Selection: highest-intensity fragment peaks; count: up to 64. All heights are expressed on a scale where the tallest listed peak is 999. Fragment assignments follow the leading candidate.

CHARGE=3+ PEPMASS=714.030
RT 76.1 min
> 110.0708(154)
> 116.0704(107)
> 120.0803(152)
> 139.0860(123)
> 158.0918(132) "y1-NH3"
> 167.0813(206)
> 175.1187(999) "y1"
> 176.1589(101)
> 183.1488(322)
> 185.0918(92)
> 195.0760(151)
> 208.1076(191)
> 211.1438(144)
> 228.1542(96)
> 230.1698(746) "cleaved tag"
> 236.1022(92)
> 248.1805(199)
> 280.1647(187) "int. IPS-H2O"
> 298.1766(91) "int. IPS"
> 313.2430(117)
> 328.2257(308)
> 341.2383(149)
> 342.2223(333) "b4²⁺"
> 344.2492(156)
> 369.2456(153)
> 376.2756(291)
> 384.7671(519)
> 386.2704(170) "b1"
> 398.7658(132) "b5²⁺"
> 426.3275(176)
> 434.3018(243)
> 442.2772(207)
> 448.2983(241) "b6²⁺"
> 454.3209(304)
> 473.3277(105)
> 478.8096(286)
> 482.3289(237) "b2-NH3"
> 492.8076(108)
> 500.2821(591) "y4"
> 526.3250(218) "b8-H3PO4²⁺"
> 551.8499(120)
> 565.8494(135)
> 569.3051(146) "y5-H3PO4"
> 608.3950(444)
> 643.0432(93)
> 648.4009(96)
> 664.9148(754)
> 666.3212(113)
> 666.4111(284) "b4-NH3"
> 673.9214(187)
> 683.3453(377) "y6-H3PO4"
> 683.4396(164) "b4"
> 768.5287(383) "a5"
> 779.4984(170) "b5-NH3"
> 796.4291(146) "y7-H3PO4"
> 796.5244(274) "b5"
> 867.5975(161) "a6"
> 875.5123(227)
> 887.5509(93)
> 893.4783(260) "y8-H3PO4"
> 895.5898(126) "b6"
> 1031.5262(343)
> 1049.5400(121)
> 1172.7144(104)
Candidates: {"[TMT6plex]-RIPSIVSS[Phospho]PLNS[Phospho]PLDR": "70%", "[TMT6plex]-RIPSIVS[Phospho]SPLNS[Phospho]PLDR": "30%"}
Same sequence; the site is what is uncertain.
Species: Homo sapiens
Precursor neutral mass: 2139.068 Da

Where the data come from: Sample organism: Homo sapiens. Experimental condition: strain: KKU-100; material: biliary tract cancer cells; extract: IMAC phosphopeptide enrichment. Protease for the digest: trypsin. Instrument: Q Exactive.